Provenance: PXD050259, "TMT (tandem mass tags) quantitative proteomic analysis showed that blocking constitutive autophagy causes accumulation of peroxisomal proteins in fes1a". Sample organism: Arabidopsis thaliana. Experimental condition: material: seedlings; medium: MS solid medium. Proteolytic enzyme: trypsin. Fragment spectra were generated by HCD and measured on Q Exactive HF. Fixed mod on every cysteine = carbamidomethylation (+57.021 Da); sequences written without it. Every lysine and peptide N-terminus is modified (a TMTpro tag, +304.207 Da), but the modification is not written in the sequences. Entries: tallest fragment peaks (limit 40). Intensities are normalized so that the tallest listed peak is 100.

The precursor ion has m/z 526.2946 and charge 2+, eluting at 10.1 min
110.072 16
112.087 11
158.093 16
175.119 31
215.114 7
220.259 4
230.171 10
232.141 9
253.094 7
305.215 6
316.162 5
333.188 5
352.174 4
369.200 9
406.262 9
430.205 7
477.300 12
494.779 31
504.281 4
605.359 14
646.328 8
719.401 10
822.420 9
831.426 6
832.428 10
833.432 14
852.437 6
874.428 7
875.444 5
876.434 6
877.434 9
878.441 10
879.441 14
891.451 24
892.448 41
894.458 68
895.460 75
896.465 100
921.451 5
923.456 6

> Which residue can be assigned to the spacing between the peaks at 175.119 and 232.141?
Observed difference: 57.022. Matching residue: glycine (G). Residue mass: 57.021.

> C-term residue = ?
Arginine [R].

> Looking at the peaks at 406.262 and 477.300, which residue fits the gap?
The gap amounts to 71.038; the matching residue is alanine (A) at residue mass 71.037.

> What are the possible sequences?
- TAQNTGR (0.99)

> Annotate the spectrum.
m/z 175.119: y1 +R
m/z 232.141: y2 +G
m/z 333.188: y3 +T
m/z 646.328: y6 +AQN
m/z 406.262: b1 +T
m/z 477.300: b2 +A
m/z 605.359: b3 +Q
m/z 719.401: b4 +N
m/z 158.093: y1-17
m/z 215.114: y2-17
m/z 316.162: y3-17
m/z 430.205: y4-17
m/z 112.087: imm. R-17
m/z 305.215: cleaved tag